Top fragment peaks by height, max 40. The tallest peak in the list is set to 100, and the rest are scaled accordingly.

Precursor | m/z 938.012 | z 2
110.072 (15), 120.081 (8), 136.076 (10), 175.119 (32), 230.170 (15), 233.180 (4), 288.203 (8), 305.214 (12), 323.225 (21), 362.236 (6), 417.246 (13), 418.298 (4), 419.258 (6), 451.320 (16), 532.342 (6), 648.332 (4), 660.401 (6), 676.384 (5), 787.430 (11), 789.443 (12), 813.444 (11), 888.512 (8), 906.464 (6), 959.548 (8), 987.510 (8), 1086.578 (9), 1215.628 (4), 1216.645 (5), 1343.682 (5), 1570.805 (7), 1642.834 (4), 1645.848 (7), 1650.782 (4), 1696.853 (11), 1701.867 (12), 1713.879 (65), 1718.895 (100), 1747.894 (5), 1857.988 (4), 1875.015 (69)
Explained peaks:
175.12	y1
305.21	tag ion
362.24	b1
417.25	y3
419.26	b2
532.34	b3
660.40	b4
787.43	y6
789.44	b5
888.51	b6
959.55	b7
987.51	y8
1086.58	y9
1215.63	y10
1216.65	b9
1343.68	y11
1875.02	p
Top candidate: (tmtpro)-GGLQEVAEQLELER
Confidence: confident
Next best: none
Chemical formula: C74[13C]7H136N20[15N]2O28 | Monoisotopic mass: 1874.0070 Da | Explained intensity: 39% | Backbone bonds with an ion: 11 of 13 | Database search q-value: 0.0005 | Source protein: CCR4-NOT transcription complex subunit 7 (CNOT7, Q9UIV1) | Location: 207-220

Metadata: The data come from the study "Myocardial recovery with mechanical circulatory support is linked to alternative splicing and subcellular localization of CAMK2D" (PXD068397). Sample origin: Homo sapiens. The enzyme used for digestion was trypsin. MS used: Q Exactive HF-X. Charge deconvolution was applied to those fragments whose charge was readable.